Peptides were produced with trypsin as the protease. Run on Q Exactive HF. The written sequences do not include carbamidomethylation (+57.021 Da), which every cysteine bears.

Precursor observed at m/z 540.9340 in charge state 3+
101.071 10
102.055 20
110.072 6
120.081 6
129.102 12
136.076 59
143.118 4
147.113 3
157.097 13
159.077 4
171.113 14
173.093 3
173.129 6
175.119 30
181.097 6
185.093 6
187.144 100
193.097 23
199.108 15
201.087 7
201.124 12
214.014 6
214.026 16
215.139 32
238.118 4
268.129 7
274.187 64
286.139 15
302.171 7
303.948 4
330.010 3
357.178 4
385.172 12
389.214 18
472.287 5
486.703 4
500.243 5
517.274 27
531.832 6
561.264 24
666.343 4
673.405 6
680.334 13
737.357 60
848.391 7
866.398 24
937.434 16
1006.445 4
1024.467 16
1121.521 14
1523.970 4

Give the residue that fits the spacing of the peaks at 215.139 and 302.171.
The match is serine (S): gap 87.032, residue mass 87.032.

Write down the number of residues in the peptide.
15 residues in total.

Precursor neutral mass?
1619.780 Da, found by subtracting 1.00728 from the m/z and multiplying the difference by 3.

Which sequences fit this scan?
TLSPTPSAEGYQDVR
Match probability: 99%

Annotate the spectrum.
ion	m/z
a_2	187.144
y_2	274.187
y_6	737.357
Y immonium	136.076
b_2	215.139
y_1	175.119
y_4	517.274
y_10^2	561.264
y_7	866.398
E immonium	102.055
y_3	389.214
y_9	1024.467
y_8	937.434
int PT	199.108
int SPT	286.139
int PT-CO	171.113
y_10	1121.521
int SP-CO	157.097
y_5	680.334
int LS	201.124
int PSAE	385.172
Q immonium	101.071
int AE	201.087
b_3	302.171
int SPT-H2O	268.129
y_7-H2O	848.391
int SP	185.093
int PT-H2O	181.097
int LS-CO	173.129
y_4-NH3	500.243
int TPSA	357.178
b_7-H2O	666.343
int SA	159.077
int AE-CO	173.093